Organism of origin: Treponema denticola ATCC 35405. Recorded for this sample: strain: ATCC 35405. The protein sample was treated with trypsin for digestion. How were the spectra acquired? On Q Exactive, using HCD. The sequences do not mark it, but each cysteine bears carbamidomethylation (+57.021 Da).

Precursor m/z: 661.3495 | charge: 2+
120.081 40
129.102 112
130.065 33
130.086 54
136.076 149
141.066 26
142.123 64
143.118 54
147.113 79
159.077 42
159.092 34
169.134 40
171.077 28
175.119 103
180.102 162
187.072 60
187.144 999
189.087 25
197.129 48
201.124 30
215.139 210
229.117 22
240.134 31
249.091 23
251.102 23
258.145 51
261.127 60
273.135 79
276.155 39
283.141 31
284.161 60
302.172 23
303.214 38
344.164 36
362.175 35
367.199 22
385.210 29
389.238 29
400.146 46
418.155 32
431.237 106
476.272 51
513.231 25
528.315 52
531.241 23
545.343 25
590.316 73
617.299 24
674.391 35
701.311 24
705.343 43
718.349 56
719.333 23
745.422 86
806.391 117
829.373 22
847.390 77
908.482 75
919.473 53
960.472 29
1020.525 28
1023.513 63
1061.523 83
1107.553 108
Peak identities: a2 187.14; b2 215.14; y7 806.39; y1-H2O 129.10; y10 1107.55; y1 147.11; y5 590.32; b3-H2O 284.16; y1-NH3 130.09; y8 919.47; y2-H2O 258.15; y4 476.27; b2-H2O 197.13; y6 705.34; y2 276.16; int. TDNS 418.16; int. IS 201.12; y3 389.24; b4-H2O 385.21; int. ST-H2O 171.08; y9 1020.53; int. ST 189.09; b3 302.17
Ranking:
#1 TISTLTDNSIEK	secure
Source protein: TPM domain-containing protein (TDE_2483, Q73JS7); Protein positions: 119-130; Species: Treponema denticola; Order taken from the database: T1-I2
Likely co-fragmented peptide: IM[Oxidation]TIETADAANR (2+, m/z 661.32): y1 175.12; b2 261.13; b3 362.18; y4 431.24; y6 617.30; y7 718.35; y8 847.39; y9 960.47; y10 1061.52